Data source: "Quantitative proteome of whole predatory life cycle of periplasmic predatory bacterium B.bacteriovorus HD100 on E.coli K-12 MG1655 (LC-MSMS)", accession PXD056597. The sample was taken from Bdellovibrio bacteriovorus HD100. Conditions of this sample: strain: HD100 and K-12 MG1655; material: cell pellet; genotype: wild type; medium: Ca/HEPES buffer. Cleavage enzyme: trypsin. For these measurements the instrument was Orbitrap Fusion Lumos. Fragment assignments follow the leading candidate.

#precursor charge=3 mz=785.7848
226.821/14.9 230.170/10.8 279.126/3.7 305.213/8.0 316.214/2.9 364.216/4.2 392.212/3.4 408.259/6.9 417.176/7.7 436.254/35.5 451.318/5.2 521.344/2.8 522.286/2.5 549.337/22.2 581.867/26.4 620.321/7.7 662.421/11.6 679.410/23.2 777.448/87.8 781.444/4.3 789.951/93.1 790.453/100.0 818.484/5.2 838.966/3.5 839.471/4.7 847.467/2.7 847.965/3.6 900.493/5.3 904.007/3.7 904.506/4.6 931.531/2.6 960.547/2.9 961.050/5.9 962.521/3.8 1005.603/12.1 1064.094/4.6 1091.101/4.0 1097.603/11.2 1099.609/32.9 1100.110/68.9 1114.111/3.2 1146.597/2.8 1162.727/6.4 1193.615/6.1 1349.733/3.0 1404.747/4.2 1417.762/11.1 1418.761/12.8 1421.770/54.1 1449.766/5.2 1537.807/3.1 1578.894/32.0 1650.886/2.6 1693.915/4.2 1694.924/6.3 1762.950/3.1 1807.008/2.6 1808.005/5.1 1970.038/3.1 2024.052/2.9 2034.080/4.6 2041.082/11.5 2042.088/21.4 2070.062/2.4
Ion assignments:
451.32	y1+ +K[+304.2071]
679.41	y3+ +PM
1162.73	y7+
581.87	y7++
1578.89	y11+
789.95	y11++
1693.92	y12+ +D
847.47	y12++
1807.01	y13+ +L
904.01	y13++
960.55	y14++ +I
436.25	b1+ +[+304.2071]-M
549.34	b2+ +I
662.42	b3+ +L
777.45	b4+ +D
1193.62	b8+
838.97	b12++
818.48	y4-NH3+
781.44	y11-NH3++
408.26	a1+
521.34	a2+
417.18	internal DPGF
305.21	whole tag
790.45	y11++ 13C
839.47	b12++ 13C
847.97	y12++ 13C
904.51	y13++ 13C
961.05	y14++ 13C
1694.92	y12+ 13C
1808.01	y13+ 13C
What it could be:
#1 [+304.2071]-MILDPGFDLTLRPMK[+304.2071]	99%
Intensity explained: 61% | Bonds covered: 7 of 14 | From protein: Ribonucleoside-diphosphate reductase subunit beta (nrdB, Q6MLM4) | Order taken from the database: P5-D8, L9-R12, P13-M14